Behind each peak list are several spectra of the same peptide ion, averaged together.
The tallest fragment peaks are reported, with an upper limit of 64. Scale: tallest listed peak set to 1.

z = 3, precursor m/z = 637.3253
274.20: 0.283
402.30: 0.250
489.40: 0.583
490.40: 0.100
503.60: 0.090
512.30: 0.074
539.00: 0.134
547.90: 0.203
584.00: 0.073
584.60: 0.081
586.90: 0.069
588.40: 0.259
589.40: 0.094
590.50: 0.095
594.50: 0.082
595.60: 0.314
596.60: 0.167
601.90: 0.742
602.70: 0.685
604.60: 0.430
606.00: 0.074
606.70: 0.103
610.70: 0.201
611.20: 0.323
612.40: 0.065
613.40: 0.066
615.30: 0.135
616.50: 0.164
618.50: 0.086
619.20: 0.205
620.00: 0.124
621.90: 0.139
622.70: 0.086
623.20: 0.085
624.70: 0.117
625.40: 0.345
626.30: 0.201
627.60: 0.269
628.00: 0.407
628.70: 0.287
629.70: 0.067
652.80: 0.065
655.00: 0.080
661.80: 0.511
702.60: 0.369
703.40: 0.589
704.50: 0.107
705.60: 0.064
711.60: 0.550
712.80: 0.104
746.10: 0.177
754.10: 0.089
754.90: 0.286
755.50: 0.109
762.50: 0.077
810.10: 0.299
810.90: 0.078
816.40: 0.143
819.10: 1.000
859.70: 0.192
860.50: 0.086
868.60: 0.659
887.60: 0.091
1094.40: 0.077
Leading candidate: LADHLENTEALDVSQVR (near certain)
Elemental formula: C80H132N24O30; Monoisotopic mass: 1908.9541 Da; Bonds covered: 9 of 16; Protein match: ATP-dependent RNA helicase dbp7 (dbp7, O60173); Order taken from the database: L1-E6, N7-E9
Assigned peaks: [(819.10, "b15++"), (868.60, "b16++"), (703.40, "y6"), (489.40, "y4"), (711.60, "b13++"), (661.80, "b12++"), (604.60, "b11++"), (702.60, "b13-H2O++"), (810.10, "b15-H2O++"), (754.90, "b14++"), (274.20, "y2"), (588.40, "y5"), (402.30, "y3"), (547.90, "b10++"), (859.70, "b16-H2O++"), (746.10, "b14-H2O++"), (616.50, "y11++"), (816.40, "y7"), (539.00, "b10-H2O++"), (704.50, "y6 13C"), (490.40, "y4 13C"), (589.40, "y5 13C"), (887.60, "y8"), (512.30, "b9++"), (652.80, "b12-H2O++")]

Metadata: Sample from Schizosaccharomyces pombe. The method of fragmentation was CID. Fragment tolerance: 0.5 m/z.